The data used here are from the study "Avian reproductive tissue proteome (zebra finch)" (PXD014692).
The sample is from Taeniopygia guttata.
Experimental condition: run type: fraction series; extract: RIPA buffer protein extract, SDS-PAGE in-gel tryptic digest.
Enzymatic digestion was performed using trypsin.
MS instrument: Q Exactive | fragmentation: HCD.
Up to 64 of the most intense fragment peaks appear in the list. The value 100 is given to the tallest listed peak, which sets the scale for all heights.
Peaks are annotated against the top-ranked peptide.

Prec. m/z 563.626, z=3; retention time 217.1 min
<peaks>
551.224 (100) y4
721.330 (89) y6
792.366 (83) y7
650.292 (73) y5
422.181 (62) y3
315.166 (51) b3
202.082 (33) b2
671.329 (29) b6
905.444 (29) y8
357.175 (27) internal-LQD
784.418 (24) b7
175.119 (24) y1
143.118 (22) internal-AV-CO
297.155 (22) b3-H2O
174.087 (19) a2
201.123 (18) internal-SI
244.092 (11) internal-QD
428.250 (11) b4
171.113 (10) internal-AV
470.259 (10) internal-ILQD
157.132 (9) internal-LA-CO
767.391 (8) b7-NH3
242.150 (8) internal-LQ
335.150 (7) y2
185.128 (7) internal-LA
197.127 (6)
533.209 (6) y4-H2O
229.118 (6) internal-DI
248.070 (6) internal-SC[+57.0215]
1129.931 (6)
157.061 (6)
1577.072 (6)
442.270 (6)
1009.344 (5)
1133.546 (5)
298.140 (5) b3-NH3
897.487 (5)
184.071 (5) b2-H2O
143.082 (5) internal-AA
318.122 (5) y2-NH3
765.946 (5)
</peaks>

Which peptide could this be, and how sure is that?
NSILQDILAAVESC[+57.0215]R, 99%

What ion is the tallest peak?
m/z: 551.224 | Ion: y4 | Description: the last 4 residues (ESCR), charge 1+

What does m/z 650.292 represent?
m/z 650.292 corresponds to y5, i.e. the last 5 residues (VESCR), charge 1+.

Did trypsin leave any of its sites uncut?
None were missed.